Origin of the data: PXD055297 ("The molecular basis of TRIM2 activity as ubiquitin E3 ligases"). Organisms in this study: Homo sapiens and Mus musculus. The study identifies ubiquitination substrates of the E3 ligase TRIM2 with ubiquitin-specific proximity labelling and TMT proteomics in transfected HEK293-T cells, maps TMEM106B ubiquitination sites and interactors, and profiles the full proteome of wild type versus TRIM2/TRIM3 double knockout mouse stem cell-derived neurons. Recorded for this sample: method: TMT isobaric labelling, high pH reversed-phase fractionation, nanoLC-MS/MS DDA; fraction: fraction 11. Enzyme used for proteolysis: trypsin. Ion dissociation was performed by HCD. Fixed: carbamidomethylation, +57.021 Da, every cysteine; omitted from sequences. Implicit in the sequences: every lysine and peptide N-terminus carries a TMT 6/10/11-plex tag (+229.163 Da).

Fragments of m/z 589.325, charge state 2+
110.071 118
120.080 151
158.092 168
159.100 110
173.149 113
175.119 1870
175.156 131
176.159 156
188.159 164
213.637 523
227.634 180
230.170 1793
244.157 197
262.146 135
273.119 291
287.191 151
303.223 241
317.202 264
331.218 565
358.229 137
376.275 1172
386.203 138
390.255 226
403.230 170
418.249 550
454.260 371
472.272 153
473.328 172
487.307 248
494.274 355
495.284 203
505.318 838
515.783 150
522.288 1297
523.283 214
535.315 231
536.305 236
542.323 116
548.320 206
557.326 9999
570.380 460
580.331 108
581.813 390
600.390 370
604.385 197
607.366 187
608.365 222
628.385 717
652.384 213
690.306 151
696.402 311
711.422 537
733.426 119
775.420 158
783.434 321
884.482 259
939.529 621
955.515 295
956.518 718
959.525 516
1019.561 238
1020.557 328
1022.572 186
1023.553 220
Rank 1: TSPLM[Oxidation]LDR, probability 0.99
Elemental formula: C47[13C]4H89N12[15N]O16S
Share of listed intensity explained: 60%
Protein match: Serine/arginine repetitive matrix protein 2 (Srrm2, Q8BTI8)
Protein positions: 2350-2357
Protein's organism: Mus musculus
Observed mass: 1176.635 Da
Annotated peaks: y1-NH3 = 158.092, y1 = 175.119, cleaved tag = 230.170, y2-NH3 = 273.119, a1 = 303.223, b1 = 331.218, y3-NH3 = 386.203, a2 = 390.255, y3 = 403.230, b2 = 418.249, a3 = 487.307, p-CH4SO 2+ = 557.326, a4 = 600.390, b4 = 628.385, y6-CH4SO = 696.402, b5-CH4SO = 711.422, b5 = 775.420, y7-CH4SO = 783.434, b7-CH4SO = 939.529